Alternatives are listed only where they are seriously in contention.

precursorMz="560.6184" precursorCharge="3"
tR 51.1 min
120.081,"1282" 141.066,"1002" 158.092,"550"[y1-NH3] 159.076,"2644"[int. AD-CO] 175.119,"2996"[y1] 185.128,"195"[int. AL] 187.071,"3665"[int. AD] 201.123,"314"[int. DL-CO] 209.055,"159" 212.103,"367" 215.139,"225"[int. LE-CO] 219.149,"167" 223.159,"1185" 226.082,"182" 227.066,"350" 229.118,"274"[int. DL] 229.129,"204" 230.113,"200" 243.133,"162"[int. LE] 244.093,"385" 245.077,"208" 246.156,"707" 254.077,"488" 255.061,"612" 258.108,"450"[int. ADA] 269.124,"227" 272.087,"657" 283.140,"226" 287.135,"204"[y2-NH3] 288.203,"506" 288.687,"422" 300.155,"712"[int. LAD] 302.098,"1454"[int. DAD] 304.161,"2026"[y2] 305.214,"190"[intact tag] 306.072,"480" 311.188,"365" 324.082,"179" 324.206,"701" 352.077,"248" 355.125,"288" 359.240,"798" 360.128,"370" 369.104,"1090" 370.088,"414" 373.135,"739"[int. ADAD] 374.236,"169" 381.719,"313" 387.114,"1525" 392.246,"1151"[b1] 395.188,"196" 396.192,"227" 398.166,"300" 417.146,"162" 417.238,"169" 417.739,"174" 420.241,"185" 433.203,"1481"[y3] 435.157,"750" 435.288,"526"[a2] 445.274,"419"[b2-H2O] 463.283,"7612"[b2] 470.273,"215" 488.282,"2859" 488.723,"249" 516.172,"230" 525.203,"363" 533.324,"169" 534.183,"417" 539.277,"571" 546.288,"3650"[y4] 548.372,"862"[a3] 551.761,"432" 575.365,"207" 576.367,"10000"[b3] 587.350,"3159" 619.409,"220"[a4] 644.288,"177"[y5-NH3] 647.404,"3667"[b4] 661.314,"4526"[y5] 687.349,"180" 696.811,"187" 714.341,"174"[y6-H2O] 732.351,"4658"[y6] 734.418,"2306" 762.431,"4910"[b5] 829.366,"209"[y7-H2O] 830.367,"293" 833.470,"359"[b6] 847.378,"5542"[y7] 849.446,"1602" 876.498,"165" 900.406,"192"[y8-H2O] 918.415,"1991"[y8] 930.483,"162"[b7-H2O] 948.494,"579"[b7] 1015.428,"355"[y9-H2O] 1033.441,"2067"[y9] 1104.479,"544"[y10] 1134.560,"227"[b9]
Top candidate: (tmtpro)-SALADADADLEER [very high]
Modified residues: a TMTpro tag on the N-terminus
Precursor error: -0.0 ppm
Explained intensity: 69%
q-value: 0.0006
Source protein: Charged multivesicular body protein 2a (Chmp2a, Q9DB34)
Organism: Mus musculus
Neutral mass: 1678.833 Da
Cleavage: one end was not made by the enzyme
Order not shown by the fragments: none

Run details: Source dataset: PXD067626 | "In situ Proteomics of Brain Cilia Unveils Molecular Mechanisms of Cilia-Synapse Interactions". Species: Mus musculus. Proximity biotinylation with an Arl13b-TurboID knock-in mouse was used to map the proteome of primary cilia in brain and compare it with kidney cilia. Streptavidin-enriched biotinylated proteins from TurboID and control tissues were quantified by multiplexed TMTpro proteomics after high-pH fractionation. Cleaved with trypsin. The peptide ions were fragmented by HCD.